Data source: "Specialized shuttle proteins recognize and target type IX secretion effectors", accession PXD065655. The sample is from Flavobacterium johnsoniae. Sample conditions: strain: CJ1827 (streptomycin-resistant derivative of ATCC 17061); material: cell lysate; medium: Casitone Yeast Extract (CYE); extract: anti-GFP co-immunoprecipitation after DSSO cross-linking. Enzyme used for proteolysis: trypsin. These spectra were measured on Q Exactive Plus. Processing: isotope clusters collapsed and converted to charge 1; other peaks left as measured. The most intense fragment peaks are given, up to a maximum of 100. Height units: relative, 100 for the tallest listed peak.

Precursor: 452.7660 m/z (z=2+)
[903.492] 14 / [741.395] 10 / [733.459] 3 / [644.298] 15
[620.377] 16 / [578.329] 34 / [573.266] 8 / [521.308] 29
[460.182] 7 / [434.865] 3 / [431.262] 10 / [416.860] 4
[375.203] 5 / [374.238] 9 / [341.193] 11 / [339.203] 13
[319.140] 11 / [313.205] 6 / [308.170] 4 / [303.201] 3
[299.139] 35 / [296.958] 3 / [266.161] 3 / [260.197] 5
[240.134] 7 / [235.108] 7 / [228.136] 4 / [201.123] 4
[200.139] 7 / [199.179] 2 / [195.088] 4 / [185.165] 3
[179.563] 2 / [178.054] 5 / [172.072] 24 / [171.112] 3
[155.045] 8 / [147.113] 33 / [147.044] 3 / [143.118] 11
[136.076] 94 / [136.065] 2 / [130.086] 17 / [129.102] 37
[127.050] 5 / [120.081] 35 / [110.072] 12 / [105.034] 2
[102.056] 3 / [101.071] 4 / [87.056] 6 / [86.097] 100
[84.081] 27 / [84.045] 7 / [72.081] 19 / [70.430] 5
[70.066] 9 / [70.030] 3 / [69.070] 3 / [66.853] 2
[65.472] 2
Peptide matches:
#1 GNLVFAGVK (prob. 99%)
Mods: none | Molecular formula: C42H69N11O11 | Precursor mass error: -0.4 ppm | Matched intensity: 50% | Bonds covered: 6 of 8 | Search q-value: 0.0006 | Order taken from the database: G1-N2, G7-V8
Ions assigned:
ion	m/z
Imm-L/I	86.097
y1-H2O+	129.102
Imm-F	120.081
y1+	147.113
y5+	521.308
Imm-K-NH3	84.081
b2+	172.072
Imm-V	72.081
y1-NH3+	130.086
y6+	620.377
int. LVFA	431.262
b8-NH3+	741.395
y4+	374.238
b2-NH3+	155.045
Imm-N	87.056
int. VFAG	375.203
int. AGV	228.136
y7+	733.459
y3+	303.201